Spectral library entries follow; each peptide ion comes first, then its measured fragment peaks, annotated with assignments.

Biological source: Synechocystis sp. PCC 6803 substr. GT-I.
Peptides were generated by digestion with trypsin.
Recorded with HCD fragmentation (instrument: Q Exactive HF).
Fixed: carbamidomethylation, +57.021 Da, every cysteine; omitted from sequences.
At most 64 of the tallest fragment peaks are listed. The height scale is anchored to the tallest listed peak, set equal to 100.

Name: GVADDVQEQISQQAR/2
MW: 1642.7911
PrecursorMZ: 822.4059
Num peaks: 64
129.102 32 a2
136.076 32
156.077 6
157.097 26 b2
169.134 16
175.119 33 y1
187.108 6
197.128 5
212.103 6
227.102 6
228.134 20 b3
244.166 12
246.156 12 y2
249.160 19
262.151 7
277.155 6
302.099 29 internal ADD
303.177 23
304.186 7
326.170 5
332.110 10
343.161 5 b4
355.161 8
373.171 6
374.214 20 y3
386.167 5 internal QEQ
427.219 6
440.178 13 b5-H2O
447.231 52
458.189 26 b5
502.272 13 y4
529.263 6 a6
557.255 13 b6
579.248 13
589.306 80 y5
627.277 6
627.778 7
680.702 7
694.332 14
702.389 26 y6
778.370 5
804.369 19
805.351 24
817.434 5
830.445 52 y7
841.911 8
880.375 42
959.491 76 y8
993.454 29
994.446 5
1005.572 44
1070.527 28 y9-NH3
1082.504 7
1087.550 100 y9
1106.620 7
1130.628 6
1153.494 15
1186.623 22 y10
1235.670 5
1301.641 20 y11
1369.575 26
1416.665 13 y12
1417.669 13 y12 isotope
1487.716 6 y13
Probability: 0.99

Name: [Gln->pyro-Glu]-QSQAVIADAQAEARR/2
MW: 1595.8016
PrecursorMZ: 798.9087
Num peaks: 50
112.087 1 Imm-R-NH3
175.119 15 y1
243.134 1
304.216 3
309.120 4 b3-H2O
327.130 22 b3
370.172 1 a4
398.167 48 b4
401.220 100 y7++
402.257 11 y3
458.734 5 y8++
469.241 8 a5
494.753 1
497.236 31 b5
514.276 1 y4-NH3
550.795 6 y10++
569.746 1
585.311 3 y5-NH3
600.329 4 y11++
610.319 11 b6
627.322 1
635.846 3 y12++
645.330 1
677.858 1
681.358 1 b7
700.380 1
713.365 2 y6-NH3
730.396 1 y6
777.390 1
784.406 6 y7-NH3
789.904 11 precursor-H2O++
790.402 15 precursor-NH3++
801.432 14 y7
813.385 3
899.430 7 y8-NH3
916.458 5 y8
927.470 2
945.478 1
970.470 16 y9-NH3
987.497 5 y9
1066.519 1 b11
1082.567 1 y10-H2O
1083.554 16 y10-NH3
1100.578 7 y10
1138.484 1
1139.489 3
1182.630 3 y11-NH3
1199.651 2 y11
1422.697 8 b14
1440.706 4
Probability: 0.99

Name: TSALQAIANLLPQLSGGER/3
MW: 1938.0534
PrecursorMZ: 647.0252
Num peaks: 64
161.092 1 a2
171.076 2 b2-H2O
175.119 3 y1
178.053 1
186.088 5 internal AN
195.113 1
198.125 2 internal PQ-CO
226.119 10 internal PQ
242.113 6 b3-H2O
260.124 2 b3
299.171 4 internal IAN
301.188 2
313.187 1 internal ALQ
339.202 1 internal LPQ
343.197 1
413.706 3 y8-NH3++
418.205 3 y4
422.219 21 y8++
435.739 1
444.247 1
464.793 1
478.761 1 y9++
483.293 2
492.781 2
499.317 1
499.565 1
501.267 2 b5
505.236 11 y5
554.294 1 b6-H2O
558.353 2
572.303 8 b6
579.360 1
579.615 1
579.866 2
594.328 1
600.627 2
618.320 15 y6
621.890 6
622.144 4
626.393 3
626.645 1
640.406 4
642.647 1
642.900 3
643.155 9
643.348 1
643.405 9
643.656 10
685.390 7 b7
729.352 1 y7-NH3
746.379 6 y7
756.425 5 b8
825.431 1
826.410 2 y8-NH3
843.432 100 y8
852.458 2 b9-H2O
853.446 5 b9-NH3
870.469 10 b9
873.477 2
956.518 6 y9
965.539 2 b10-H2O
966.523 1 b10-NH3
983.553 13 b10
1069.600 3 y10
Probability: 0.99

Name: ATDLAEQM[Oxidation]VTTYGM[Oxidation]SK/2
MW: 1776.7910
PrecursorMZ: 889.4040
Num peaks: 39
175.119 11
187.705 7
202.641 7
204.846 6
210.507 100
270.109 14 b3-H2O
274.187 8
288.119 64 b3
299.062 8
355.070 8
359.029 14
373.208 11 a4
387.132 10
401.204 31 b4
438.201 43 y4
444.246 8 a5
472.240 15 b5
551.226 7
594.745 7
601.267 17 y5
618.264 9
644.337 8
702.312 17 y6
729.333 10 b7
737.300 13
737.809 28
803.361 42 y7
902.432 33 y8
985.464 13 y9-CH4SO
1049.457 10 y9
1111.687 8
1113.517 13 y10-CH4SO
1160.498 13 b11-NH3
1177.526 28 b11
1242.570 18 y11-CH4SO
1306.560 42 y11
1313.596 9 y12-CH4SO
1377.606 15 y12
1543.223 9
Probability: 0.99

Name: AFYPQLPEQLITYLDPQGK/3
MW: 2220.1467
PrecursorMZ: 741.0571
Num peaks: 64
191.118 20 a2
198.124 5 internal PQ-CO
199.181 3
204.135 9 y2
215.139 4 internal IT
219.113 29 b2
226.119 39 internal PQ
227.103 8 internal PE
237.124 14 internal TY-CO
243.145 3
244.129 3
265.118 5 internal TY
283.141 3 internal PQG
301.151 4
314.183 3 y3-H2O
315.167 5 y3-NH3
332.194 5 y3
337.154 5
339.203 23 internal PQL
342.178 3
355.161 22 internal PEQ
382.176 10 b3
389.182 3 internal YPQ
394.210 5
411.236 6 y4-H2O
429.246 100 y4
440.251 3
468.245 17 internal QLPE
493.229 3 internal TYLD
502.265 6 internal YPQL
544.273 25 y5
553.335 5
565.299 6 internal PQLPE
581.331 9 internal PEQLI
607.286 4 b5
620.886 2
657.357 28 y6
664.366 6
682.376 4 internal PEQLIT
692.377 7 a6
693.358 16 internal PQLPEQ
703.348 3 b6-NH3
720.372 26 b6
778.447 3
806.441 16
820.421 31 y7
849.418 3
856.420 7
885.486 5
919.524 5
920.514 3
921.468 74 y8
946.463 3 b8
969.499 6
1002.560 4
1020.572 3
1034.553 19 y9
1046.526 3 a9
1073.551 3
1074.527 19 b9
1147.640 7 y10
1187.612 10 b10
1501.794 6 y13
1502.790 7 y13 isotope
Probability: 0.99